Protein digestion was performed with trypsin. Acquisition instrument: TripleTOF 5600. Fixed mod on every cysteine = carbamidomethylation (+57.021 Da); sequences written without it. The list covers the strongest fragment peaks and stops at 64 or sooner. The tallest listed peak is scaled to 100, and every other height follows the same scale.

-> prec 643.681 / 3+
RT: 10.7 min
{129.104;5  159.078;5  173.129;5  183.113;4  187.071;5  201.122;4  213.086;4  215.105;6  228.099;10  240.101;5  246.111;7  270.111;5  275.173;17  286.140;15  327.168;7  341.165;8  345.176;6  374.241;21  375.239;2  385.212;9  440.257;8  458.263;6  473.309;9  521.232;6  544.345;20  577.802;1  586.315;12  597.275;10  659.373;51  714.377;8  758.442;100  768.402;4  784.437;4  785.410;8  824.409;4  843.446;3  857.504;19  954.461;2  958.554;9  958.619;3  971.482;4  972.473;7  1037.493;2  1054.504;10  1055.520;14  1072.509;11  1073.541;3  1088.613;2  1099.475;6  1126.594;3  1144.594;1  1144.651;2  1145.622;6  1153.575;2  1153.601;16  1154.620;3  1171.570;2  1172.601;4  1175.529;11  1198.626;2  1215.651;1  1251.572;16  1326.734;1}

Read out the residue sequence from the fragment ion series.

From precursor m/z 643.681 and charge 3+, the neutral mass comes to 1928.021 Da.

Take water plus a proton (19.018) as the start and read the y series from the C-terminus:
y 275.173: +256.155 = a gap, perhaps K + Q
y 374.241: +99.068 = V
y 473.309: +99.068 = V
y 544.345: +71.036 = A
y 659.373: +115.028 = D
y 758.442: +99.069 = V
y 857.504: +99.062 = V
y 958.554: +101.050 = T
y 1215.651: +257.097 = a gap, perhaps A + W, or C(+57.02) + P, or E + Q
From the last y ion to the intact peptide (MH+): 713.38 = a stretch that the mass alone does not identify

b ladder, starting at 1.007 for a proton, read from the N-terminus:
b2 159.078: +158.071 = a gap, perhaps A + S, or G + T
b3 246.111: +87.033 = S
b4 345.176: +99.065 = V
b5 458.263: +113.087 = L/I
b6 586.315: +128.052 = Q
b7 714.377: +128.062 = Q
b8 785.410: +71.033 = A
b 971.482: +186.072 = a gap, perhaps W, or A + D, or E + G

Together the steps give {158.071}SVLQQA{186.072}TVVDAVV{256.155}, with each open stretch written as its mass. Leu and Ile weigh the same, so both are written L.

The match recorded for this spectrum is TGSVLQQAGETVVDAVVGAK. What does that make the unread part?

The gap of 158.071 is TG, calculated 158.069.
The gap of 186.072 is GE, calculated 186.064.
The gap of 256.155 is GAK, calculated 256.154.
Calculated mass 1928.021 Da; observed 1928.021 Da.

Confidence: 99%
Fragment assignments: y1-H2O at 129.104, b2 at 159.078, GE internal at 187.071, y2-NH3 at 201.122, b3-H2O at 228.099, b3 at 246.111, y3 at 275.173, VDA internal at 286.140, b4-H2O at 327.168, b4 at 345.176, y4 at 374.241, b5-H2O at 440.257, b5 at 458.263, y5 at 473.309, y6 at 544.345, b6 at 586.315, y7 at 659.373, b7 at 714.377, y8 at 758.442, b8-NH3 at 768.402, b8 at 785.410, y9 at 857.504, b10-NH3 at 954.461, y10 at 958.554, b10 at 971.482, b11-H2O at 1054.504, b11-NH3 at 1055.520, b11 at 1072.509, y12-H2O at 1126.594, b12-H2O at 1153.575, y13-NH3 at 1198.626, y13 at 1215.651